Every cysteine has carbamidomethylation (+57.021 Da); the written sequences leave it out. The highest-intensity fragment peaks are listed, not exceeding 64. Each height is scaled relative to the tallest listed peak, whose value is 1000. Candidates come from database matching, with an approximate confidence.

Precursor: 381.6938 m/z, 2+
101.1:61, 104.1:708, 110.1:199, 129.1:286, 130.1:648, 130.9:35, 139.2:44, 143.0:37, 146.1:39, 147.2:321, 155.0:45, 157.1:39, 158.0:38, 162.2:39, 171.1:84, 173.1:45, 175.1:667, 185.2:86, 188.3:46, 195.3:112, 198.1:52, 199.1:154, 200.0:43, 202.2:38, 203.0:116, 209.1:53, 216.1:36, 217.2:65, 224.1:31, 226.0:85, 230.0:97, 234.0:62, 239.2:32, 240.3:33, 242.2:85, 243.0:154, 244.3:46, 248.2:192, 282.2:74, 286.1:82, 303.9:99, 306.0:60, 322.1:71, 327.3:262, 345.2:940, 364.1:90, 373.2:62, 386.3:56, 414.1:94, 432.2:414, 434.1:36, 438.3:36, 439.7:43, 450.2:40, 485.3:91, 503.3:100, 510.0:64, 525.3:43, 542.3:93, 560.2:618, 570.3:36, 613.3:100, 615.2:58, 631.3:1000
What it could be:
* MAGASPTK	near certain, 99%
Mods: none
Mass error: -1.5 ppm
Matched intensity: 62%
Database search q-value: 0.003
Ion assignments:
y1+ 147.2
y2+ 248.2
y3+ 345.2
y4+ 432.2
y5+ 503.3
y6+ 560.2
y7+ 631.3
b2+ 203.0
y1-H2O+ 129.1
y1-NH3+ 130.1
y3-H2O+ 327.3
y5-H2O+ 485.3
y6-H2O+ 542.3
y7-H2O+ 613.3
b2-H2O+ 185.2
a2+ 175.1

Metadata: Proteins were proteolysed with trypsin. Mass spectrometer: Orbitrap Fusion Lumos. Fragment masses are of low resolution, good to about 0.5 m/z.